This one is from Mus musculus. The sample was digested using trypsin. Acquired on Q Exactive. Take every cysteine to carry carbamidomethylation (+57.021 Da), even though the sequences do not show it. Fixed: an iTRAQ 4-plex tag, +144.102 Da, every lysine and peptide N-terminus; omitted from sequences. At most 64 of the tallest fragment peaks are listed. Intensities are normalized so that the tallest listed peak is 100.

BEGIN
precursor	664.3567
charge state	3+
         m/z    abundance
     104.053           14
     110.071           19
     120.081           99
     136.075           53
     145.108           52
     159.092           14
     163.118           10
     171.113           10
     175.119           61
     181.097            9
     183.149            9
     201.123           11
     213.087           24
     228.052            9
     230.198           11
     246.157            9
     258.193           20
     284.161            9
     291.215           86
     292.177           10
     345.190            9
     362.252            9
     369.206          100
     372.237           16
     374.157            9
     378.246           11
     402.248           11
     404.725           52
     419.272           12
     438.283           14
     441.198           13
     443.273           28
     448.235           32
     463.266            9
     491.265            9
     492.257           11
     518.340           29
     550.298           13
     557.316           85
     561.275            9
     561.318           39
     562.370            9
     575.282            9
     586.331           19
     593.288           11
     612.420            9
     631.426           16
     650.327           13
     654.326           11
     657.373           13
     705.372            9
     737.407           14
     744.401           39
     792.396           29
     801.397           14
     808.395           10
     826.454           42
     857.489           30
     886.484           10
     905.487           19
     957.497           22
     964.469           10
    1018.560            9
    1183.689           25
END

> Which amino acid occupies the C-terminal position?
Arginine [R].

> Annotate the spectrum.
175.119 → y1
705.372 → y6
792.396 → y7
905.487 → y8
372.237 → b2
443.273 → b3
557.316 → b4
826.454 → b7
737.407 → b6-18
104.053 → imm. M
145.108 → tag ion

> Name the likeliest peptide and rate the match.
NIANPTAM[Oxidation]LLSATNMLR (confidence 0.90) or NIANPTAMLLSATNM[Oxidation]LR (confidence 0.05)

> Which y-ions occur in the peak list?
y1, y6, y7 and y8.

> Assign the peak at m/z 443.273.
The peak at m/z 443.273 is the ion b3, which here means the first 3 residues (NIA), charge 1+.

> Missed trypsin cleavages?
None present.